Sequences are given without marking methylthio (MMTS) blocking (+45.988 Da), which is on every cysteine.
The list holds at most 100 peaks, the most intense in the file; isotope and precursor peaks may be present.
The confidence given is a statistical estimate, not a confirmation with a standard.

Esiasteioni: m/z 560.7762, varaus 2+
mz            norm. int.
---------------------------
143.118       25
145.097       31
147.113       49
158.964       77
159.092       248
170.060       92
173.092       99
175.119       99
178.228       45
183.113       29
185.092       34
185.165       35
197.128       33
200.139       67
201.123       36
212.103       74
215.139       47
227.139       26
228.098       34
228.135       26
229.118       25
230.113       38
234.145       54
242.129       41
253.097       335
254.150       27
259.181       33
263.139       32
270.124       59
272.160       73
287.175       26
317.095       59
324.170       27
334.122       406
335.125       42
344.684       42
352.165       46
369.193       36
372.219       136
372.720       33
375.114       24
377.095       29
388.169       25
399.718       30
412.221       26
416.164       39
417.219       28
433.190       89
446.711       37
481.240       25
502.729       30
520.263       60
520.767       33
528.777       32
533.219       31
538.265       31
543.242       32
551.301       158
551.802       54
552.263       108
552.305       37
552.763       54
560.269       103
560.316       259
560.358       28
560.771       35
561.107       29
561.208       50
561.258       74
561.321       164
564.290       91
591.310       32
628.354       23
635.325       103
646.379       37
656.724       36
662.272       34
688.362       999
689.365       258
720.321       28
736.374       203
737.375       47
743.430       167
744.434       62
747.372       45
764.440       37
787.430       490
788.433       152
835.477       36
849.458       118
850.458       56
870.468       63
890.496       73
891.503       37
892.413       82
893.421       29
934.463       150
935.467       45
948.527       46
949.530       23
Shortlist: {"WM[Oxidation]VPTSVER": "confident, 99%"}
Theoretical neutral mass: 1119.5383 Da
Error: -0.4 ppm
Explained intensity: 42%
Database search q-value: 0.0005
Observed mass: 1119.538 Da
Peak identities:
  175.119 y1
  591.310 y5
  688.362 y6
  344.684 y6++
  787.430 y7
  934.463 y8
  334.122 b2
  433.190 b3
  870.468 y8-CH4SO
  270.124 b2-CH4SO
  369.193 b3-CH4SO
  528.777 precursor-CH4SO++
  552.263 precursor-NH3++
  159.092 imm W
  335.125 b2 isotope
  552.763 precursor-NH3++ isotope
  689.365 y6 isotope
  788.433 y7 isotope
  935.467 y8 isotope

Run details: Material from Mus musculus was analysed. Recorded for this sample: strain: TSGFP trophoblast stem cell line; material: trophoblast stem cells; genotype: Tbl1x-3xFlag overexpression; treatment: PD0325901; dose: 3 µM; extract: anti-FLAG co-immunoprecipitation of nuclear extract, on-bead digest; method: Orbitrap Fusion Lumos. Cleaved with trypsin. The method of fragmentation was HCD.